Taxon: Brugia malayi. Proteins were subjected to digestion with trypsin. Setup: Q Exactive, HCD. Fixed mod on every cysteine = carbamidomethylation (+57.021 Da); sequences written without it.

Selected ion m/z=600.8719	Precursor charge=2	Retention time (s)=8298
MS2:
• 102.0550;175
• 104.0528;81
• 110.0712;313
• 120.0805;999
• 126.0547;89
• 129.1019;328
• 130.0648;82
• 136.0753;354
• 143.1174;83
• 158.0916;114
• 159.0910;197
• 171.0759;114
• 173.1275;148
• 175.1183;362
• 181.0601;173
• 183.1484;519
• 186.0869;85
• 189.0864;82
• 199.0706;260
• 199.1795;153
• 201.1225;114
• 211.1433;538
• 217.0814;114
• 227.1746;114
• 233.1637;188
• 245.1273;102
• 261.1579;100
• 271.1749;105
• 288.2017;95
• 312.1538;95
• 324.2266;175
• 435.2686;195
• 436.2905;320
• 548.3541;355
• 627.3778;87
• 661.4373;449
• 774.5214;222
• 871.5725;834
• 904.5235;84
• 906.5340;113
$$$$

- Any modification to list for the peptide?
  No, none.

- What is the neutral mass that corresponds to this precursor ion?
  1199.729 Da = 2 × (m/z − 1.00728).

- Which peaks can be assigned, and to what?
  [(102.0550, "a1"), (120.0805, "immonium F"), (158.0916, "y1-NH3"), (173.1275, "SL-CO internal"), (175.1183, "y1"), (183.1484, "LP-CO internal"), (189.0864, "a2"), (199.0706, "b2-H2O"), (199.1795, "LI-CO internal"), (201.1225, "SL internal"), (211.1433, "LP internal"), (217.0814, "b2"), (227.1746, "LI internal"), (233.1637, "LF-CO internal"), (261.1579, "LF internal"), (271.1749, "y2-NH3"), (288.2017, "y2"), (312.1538, "b3-H2O"), (324.2266, "LPL internal"), (435.2686, "y3"), (436.2905, "y7++"), (548.3541, "y4"), (661.4373, "y5"), (774.5214, "y6"), (871.5725, "y7")]

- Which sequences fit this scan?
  {"ESLPLILFLR": "99%"}